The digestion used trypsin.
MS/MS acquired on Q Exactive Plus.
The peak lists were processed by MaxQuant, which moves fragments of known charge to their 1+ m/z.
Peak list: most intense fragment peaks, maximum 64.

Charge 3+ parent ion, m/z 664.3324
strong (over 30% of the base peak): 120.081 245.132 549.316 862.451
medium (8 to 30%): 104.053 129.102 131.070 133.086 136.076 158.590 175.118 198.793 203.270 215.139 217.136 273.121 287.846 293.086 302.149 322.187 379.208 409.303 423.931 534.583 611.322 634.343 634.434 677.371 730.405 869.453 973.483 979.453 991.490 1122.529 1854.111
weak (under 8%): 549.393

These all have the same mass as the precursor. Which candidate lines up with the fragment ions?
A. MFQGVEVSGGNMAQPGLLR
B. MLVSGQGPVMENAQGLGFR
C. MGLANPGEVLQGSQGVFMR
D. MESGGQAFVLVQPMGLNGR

It is B, MLVSGQGPVMENAQGLGFR. Matched b and y ions per candidate: 1 for A, 10 for B, 3 for C and 1 for D.

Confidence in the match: 0.99
Fragment ions: 104.053 = imm M, 120.081 = imm F, 175.118 = y1, 217.136 = a2, 245.132 = b2, 273.121 = SGQ internal, 322.187 = y2, 379.208 = y3, 549.316 = y5, 677.371 = y6, 862.451 = y8, 869.453 = b9, 973.483 = y9-H2O, 991.490 = y9, 1122.529 = y10